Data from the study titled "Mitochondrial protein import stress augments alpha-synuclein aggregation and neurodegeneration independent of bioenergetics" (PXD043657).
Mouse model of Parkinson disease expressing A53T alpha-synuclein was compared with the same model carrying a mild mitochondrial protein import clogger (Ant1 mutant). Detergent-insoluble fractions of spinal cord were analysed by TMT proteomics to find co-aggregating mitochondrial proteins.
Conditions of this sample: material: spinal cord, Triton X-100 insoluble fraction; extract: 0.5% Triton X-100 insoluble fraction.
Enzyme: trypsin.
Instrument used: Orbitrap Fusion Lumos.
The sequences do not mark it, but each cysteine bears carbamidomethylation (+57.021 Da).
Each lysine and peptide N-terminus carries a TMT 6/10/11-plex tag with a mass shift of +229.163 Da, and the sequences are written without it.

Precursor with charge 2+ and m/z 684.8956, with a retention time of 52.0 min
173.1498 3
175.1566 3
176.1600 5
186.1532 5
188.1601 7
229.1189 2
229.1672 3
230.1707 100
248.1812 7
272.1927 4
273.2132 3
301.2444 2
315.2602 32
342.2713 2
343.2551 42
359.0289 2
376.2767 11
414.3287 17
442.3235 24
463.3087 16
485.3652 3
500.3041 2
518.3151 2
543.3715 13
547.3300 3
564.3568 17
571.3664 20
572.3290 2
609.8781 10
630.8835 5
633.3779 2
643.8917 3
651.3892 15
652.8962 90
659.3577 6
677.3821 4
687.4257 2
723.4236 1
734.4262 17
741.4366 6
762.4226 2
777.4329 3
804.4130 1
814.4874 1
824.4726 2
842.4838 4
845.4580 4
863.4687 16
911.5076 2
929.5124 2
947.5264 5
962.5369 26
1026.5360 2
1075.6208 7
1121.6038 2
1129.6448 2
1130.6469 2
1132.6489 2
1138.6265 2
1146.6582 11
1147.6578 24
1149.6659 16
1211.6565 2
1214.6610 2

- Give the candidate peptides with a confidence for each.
  IVEM(ox)STSK (99%)

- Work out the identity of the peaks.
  {"376.2767": "y1", "463.3087": "y2", "564.3568": "y3", "651.3892": "y4", "1026.5360": "y7", "343.2551": "b1", "442.3235": "b2", "571.3664": "b3", "547.3300": "y3-NH3", "633.3779": "y4-H2O", "734.4262": "y5-CH4SO", "863.4687": "y6-CH4SO", "962.5369": "y7-CH4SO", "741.4366": "b5-CH4SO", "842.4838": "b6-CH4SO", "929.5124": "b7-CH4SO", "315.2602": "a1", "414.3287": "a2", "543.3715": "a3", "652.8962": "precursor-CH4SO++", "230.1707": "whole tag"}

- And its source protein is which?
  Eukaryotic translation initiation factor 5A-1 (Eif5a, P63242), residues 40 to 47 (shared; other genes: 3).